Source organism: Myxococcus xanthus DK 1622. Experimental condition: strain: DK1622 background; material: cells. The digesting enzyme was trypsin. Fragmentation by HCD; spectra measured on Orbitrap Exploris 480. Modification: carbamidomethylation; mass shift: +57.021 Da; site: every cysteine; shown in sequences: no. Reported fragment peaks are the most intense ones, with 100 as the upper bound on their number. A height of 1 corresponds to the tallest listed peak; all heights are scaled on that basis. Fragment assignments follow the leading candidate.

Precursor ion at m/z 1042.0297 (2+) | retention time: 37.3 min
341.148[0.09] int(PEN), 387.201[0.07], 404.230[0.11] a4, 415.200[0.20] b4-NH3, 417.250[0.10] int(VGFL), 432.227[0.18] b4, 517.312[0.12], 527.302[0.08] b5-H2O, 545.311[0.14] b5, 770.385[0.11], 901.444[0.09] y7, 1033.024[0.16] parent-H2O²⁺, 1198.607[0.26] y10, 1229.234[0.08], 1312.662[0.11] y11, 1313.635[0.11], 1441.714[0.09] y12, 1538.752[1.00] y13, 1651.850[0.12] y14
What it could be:
  QVGFLPENPSLYEYLTGR (90%)
Elemental formula: C96H143N23O29
Monoisotopic mass: 2082.0422 Da
Protein match: PilH (pilH, O30385)
Taxon: Myxococcus xanthus